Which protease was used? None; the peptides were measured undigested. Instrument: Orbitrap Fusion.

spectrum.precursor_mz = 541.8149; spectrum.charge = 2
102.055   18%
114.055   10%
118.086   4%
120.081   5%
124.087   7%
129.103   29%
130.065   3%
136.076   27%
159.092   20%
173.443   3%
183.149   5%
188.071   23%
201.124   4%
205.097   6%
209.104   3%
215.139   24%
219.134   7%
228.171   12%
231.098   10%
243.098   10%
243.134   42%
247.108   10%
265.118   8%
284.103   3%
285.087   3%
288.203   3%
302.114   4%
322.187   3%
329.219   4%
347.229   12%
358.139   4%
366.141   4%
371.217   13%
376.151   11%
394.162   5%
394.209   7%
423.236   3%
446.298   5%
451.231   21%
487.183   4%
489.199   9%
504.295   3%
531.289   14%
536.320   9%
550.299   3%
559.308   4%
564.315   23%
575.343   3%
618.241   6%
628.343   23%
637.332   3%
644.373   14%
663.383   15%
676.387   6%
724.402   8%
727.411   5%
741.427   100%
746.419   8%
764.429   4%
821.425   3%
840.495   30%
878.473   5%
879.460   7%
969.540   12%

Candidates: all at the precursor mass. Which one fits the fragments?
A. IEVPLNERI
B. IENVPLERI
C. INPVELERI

Choice A, IEVPLNERI.

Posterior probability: 99%
Interpreted peaks:
  102.055 E immonium
  215.139 a2
  243.134 b2
  288.203 y2
  371.217 y6++
  531.289 y4
  644.373 y5
  724.402 y6-NH3
  741.427 y6
  840.495 y7
  969.540 y8
Likely co-fragmented peptide: IEHGIITNW, 2+, precursor 541.79. Ions: y1 205.097, b5 550.299, b6 663.383, b7 764.429, b8 878.473